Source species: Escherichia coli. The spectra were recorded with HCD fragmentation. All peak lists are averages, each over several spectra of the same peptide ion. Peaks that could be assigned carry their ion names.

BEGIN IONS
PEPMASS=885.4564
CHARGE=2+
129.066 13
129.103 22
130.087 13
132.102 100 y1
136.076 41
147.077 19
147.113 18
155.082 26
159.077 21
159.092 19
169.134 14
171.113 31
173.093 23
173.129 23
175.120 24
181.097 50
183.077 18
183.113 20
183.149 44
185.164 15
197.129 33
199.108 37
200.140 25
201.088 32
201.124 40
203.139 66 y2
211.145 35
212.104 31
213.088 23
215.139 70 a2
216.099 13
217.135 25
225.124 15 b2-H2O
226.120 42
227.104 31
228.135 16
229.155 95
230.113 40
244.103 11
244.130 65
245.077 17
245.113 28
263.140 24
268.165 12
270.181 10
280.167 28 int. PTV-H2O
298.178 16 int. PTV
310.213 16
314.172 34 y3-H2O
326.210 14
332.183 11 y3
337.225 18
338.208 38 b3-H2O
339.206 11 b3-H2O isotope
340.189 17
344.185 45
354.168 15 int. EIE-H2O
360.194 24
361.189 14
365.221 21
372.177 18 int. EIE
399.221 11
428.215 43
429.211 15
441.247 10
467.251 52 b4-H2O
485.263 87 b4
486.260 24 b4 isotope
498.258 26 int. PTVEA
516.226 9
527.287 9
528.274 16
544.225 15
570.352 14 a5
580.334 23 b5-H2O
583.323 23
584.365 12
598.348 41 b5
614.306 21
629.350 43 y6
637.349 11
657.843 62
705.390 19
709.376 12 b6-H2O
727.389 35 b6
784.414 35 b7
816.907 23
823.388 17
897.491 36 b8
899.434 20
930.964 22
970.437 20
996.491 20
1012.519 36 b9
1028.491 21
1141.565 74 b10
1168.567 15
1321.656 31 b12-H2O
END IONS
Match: ELLEIEGLDEPTVEAL (almost certain, 99%)
PTMs: none | Formula: C78H128N16O30 | Bonds covered: 10 of 15 | Protein match: Transcription termination/antitermination protein NusA (nusA, P0AFF6) | Position in protein: 391-406 | Organism: Escherichia coli | Residues the ladder does not order: E1-E4, P11-V13